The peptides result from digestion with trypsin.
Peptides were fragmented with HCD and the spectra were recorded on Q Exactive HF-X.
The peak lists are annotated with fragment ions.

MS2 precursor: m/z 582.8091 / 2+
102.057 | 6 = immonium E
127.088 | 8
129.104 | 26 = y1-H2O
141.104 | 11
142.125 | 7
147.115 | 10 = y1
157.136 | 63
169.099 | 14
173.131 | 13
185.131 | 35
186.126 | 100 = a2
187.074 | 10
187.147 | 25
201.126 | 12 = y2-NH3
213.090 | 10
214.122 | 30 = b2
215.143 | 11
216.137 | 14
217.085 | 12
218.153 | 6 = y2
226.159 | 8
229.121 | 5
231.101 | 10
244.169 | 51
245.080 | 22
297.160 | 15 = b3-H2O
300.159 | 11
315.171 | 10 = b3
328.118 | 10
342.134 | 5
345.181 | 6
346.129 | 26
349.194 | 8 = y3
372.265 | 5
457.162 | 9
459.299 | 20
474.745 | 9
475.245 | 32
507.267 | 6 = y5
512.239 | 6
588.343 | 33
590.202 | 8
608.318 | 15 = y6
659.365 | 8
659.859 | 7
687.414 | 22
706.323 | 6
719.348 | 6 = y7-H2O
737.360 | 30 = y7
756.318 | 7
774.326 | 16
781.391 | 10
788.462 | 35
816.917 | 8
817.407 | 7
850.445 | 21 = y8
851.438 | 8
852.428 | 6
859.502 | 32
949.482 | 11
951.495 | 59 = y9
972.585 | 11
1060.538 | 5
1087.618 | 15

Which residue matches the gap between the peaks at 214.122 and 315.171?
They sit 101.049 apart, and that matches threonine (T) (residue mass 101.048).

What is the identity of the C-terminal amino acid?
Residue: lysine (K).

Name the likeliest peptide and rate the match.
NVTIETSAMAK - secure
Apparently also in the isolation window: LADETEDLATVESKPK (3+, m/z 582.64): 185.13 b2, 244.17 y2, 300.16 b3, 372.27 y3, 459.30 y4, 588.34 y5, 687.41 y6, 774.33 b7, 788.46 y7, 859.50 y8, 972.59 y9, 1087.62 y10